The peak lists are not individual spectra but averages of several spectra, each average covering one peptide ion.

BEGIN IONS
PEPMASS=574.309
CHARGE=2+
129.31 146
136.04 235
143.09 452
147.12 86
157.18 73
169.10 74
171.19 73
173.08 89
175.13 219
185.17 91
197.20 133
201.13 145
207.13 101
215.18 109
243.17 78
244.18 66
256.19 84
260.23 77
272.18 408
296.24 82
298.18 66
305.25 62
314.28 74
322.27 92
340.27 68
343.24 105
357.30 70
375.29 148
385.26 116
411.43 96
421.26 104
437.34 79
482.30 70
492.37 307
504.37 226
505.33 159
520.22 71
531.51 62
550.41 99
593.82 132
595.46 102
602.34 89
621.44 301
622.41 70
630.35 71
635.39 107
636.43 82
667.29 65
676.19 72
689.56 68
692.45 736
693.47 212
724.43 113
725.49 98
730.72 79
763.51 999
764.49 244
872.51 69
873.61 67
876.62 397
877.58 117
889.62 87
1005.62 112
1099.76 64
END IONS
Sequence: AAELAAEAVFR
Probability: 0.99
Mods: none; Elemental formula: C51H82N14O16; Order not fixed by the main ion series: none
Peaks accounted for:
143.09 b2+
157.18 y1-H2O+
175.13 y1+
272.18 b3+
305.25 y2-NH3+
322.27 y2+
357.30 a4+
385.26 b4+
421.26 y3+
492.37 y4+
621.44 y5+
622.41 y5+ isotope
692.45 y6+
693.47 y6+ isotope
763.51 y7+
764.49 y7+ isotope
876.62 y8+
877.58 y8+ isotope
1005.62 y9+

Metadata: Organism: Zea mays. The spectra were recorded with HCD fragmentation. Fragments were measured at unit resolution, so match them within 0.5 m/z.